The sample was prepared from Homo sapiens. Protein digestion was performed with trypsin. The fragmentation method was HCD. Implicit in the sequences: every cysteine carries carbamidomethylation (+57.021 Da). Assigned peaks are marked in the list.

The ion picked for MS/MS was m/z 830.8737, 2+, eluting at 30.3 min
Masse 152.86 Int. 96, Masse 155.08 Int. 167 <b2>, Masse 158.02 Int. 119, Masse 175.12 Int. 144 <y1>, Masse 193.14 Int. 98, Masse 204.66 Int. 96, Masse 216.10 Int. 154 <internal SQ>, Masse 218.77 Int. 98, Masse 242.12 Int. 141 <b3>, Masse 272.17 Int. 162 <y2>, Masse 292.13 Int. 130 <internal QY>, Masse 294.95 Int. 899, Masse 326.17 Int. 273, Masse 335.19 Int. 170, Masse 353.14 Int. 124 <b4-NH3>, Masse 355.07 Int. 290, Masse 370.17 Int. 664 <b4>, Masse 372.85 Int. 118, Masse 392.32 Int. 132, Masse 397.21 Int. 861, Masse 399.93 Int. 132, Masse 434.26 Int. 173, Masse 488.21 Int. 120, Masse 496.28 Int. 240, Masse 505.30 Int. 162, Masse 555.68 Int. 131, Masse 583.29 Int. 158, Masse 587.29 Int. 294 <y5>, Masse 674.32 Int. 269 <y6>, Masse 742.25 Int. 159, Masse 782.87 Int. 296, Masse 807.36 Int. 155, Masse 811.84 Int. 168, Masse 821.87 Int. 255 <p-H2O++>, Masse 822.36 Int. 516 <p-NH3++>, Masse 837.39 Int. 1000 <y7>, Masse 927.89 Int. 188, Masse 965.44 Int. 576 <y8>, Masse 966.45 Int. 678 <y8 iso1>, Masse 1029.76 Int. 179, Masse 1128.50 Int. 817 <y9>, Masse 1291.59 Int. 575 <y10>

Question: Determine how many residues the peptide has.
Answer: 14 amino acid residues.

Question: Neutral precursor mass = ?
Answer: 1659.733 Da, where the mass equals 2 times (m/z − 1.00728).

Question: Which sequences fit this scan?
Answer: PGSQYYQYSSNNPR
ID confidence: 99%
Competing matches: n/a

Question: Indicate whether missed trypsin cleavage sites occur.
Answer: No missed cleavages.

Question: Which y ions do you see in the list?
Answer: y1, y2, y5, y6, y7, y8, y9 and y10.

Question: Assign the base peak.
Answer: m/z 837.39: y7, the last 7 residues (YSSNNPR), charge 1+.

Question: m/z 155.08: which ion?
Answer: You are looking at b2 at m/z 155.08, which corresponds to the first 2 residues (PG), charge 1+.